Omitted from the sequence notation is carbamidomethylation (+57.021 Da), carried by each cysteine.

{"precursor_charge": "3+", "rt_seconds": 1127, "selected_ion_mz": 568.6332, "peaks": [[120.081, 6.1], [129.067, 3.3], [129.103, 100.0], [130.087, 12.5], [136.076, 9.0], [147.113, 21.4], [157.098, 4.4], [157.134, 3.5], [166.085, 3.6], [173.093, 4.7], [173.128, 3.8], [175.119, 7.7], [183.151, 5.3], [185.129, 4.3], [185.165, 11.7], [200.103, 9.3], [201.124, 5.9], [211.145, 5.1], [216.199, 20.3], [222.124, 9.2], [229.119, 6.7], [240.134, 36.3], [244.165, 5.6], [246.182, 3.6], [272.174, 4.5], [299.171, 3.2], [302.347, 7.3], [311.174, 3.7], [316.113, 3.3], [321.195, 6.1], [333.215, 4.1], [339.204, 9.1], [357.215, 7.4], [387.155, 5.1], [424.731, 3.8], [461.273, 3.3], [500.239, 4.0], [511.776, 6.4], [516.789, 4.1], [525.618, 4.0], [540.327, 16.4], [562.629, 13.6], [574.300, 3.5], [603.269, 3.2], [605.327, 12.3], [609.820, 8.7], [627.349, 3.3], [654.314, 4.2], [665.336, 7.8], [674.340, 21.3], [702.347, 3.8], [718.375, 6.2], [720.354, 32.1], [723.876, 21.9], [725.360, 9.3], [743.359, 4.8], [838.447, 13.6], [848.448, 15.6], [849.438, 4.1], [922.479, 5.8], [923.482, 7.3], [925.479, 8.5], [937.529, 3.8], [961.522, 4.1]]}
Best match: EKVEADALKDGSGASVK
Chance of being right: 0.99
PTMs: none | Molecular formula: C71H122N20O28 | Matched intensity: 63% | Order taken from the database: G11-S12, G13-A14
Identified fragments:
- 129.067: int GA
- 129.103: y1-H2O
- 130.087: y1-NH3
- 147.113: y1
- 157.134: int AL-CO
- 185.129: int AL
- 201.124: int VE-CO
- 229.119: int VE
- 240.134: b2-H2O
- 246.182: y2
- 316.113: int EAD
- 333.215: y3
- 339.204: b3-H2O
- 357.215: b3
- 387.155: int EADA
- 424.731: y9++
- 461.273: y5
- 516.789: y11++
- 525.618: y16+++
- 562.629: parent-H2O+++
- 574.300: y12++
- 605.327: y7
- 609.820: y13++
- 654.314: b6-H2O
- 665.336: y14-H2O++
- 674.340: y14++
- 702.347: y8-H2O
- 720.354: y8
- 723.876: y15++
- 743.359: b7
- 848.448: y9

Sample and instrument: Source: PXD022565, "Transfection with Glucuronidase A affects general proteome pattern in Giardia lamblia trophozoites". Source organism: Giardia duodenalis assemblage B. Conditions of this sample: strain: WBC6; material: trophozoites; genotype: wild type (untransfected); medium: modified TYI-S-33. The sample was digested using trypsin. Tandem mass spectra were obtained on Q Exactive HF by means of HCD fragmentation.